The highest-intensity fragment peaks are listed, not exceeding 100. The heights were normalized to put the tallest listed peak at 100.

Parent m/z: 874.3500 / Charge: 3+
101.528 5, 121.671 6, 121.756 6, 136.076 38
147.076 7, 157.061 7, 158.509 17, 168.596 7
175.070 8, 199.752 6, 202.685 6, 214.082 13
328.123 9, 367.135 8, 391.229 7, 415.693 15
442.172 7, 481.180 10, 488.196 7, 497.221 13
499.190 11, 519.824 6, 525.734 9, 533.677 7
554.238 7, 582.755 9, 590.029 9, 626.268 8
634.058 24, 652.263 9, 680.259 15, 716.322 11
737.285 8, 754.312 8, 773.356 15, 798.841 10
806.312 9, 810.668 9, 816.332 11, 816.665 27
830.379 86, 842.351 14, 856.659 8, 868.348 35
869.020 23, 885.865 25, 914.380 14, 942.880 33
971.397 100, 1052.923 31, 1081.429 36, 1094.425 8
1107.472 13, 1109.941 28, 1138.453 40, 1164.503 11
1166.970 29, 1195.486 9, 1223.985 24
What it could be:
* SSGGGGGGYGGGSSGGGSSSGGGYGGGSSSGGHK (99%)
Modifications: none
Monoisotopic mass: 2620.0407 Da
Matched intensity: 80%
Protein's organism: Homo sapiens
Precursor neutral mass: 2620.028 Da
Order not fixed by the main ion series: G15-S19, G27-K34
Explained peaks:
mz,ion
136.08,immonium Y
147.08,a2
157.06,b2-H2O
175.07,b2
214.08,b3-H2O
328.12,b5-H2O
415.69,y10++
442.17,b7-H2O
497.22,y11++
499.19,b8-H2O
525.73,y12++
554.24,y13++
582.76,y14++
626.27,y15++
652.26,a9
680.26,b9
716.32,y8
737.29,b10
773.36,y9
798.84,y20++
816.33,y32+++
816.67,y32+++ M+1
830.38,y10
842.35,y21++
868.35,p-H2O+++
885.87,y22++
914.38,y23++
942.88,y24++
971.40,y25++
1052.92,y26++
1081.43,y27++
1107.47,y13
1109.94,y28++
1138.45,y29++
1164.50,y14
1166.97,y30++
1195.49,y31++
1223.99,y32++

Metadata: The sample was prepared from Homo sapiens. Fragmentation was done with HCD.